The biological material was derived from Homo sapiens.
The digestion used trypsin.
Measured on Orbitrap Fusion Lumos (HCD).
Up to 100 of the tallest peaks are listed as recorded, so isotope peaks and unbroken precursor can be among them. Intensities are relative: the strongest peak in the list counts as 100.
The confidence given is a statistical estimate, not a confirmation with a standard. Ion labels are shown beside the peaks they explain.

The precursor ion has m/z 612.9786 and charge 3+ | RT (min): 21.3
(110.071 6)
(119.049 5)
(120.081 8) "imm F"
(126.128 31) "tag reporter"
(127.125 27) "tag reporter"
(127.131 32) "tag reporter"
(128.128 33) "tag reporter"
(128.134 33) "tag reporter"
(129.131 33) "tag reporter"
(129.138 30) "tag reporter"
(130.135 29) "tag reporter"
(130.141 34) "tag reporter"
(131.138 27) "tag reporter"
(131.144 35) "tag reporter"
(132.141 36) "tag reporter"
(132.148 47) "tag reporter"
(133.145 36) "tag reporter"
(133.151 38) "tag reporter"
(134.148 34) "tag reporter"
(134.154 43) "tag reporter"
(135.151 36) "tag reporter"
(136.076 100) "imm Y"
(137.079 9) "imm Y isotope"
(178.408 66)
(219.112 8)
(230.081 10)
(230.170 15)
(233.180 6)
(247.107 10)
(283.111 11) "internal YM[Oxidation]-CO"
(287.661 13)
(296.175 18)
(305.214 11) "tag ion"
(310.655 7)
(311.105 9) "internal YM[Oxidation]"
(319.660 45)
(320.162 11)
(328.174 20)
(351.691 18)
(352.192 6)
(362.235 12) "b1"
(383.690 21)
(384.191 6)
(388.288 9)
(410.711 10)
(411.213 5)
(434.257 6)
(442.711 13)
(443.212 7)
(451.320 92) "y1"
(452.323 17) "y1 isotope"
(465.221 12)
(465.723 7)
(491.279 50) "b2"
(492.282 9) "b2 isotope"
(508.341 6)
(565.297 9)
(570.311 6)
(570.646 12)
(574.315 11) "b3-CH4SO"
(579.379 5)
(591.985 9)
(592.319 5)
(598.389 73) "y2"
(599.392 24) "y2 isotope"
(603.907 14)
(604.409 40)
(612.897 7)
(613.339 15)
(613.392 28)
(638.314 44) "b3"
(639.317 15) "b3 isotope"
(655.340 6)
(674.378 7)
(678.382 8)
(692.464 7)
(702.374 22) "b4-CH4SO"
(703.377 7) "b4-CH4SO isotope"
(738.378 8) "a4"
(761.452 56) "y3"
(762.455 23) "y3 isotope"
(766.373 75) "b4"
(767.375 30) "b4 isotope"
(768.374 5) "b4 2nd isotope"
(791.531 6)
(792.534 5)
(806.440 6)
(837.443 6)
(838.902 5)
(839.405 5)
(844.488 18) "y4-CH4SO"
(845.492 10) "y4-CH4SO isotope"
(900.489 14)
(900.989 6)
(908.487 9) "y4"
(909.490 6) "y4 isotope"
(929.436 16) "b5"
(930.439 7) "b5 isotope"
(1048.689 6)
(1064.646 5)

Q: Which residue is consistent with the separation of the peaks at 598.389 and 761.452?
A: Observed 163.063, residue mass 163.063, matched to tyrosine (Y).

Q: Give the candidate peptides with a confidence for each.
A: [TMTpro]-GEM[Oxidation]QYM[Oxidation]YFK[TMTpro] - confident, 99%

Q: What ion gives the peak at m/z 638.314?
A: Identity of m/z 638.314: b3 - the first 3 residues (GEM), charge 1+.

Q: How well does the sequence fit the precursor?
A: The computed m/z is 612.9767; the error is therefore +3.1 ppm.

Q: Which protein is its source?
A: Ubiquitin carboxyl-terminal hydrolase 47 (USP47, Q96K76), residues 1027 to 1035.

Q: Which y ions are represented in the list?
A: y1, y2, y3 and y4.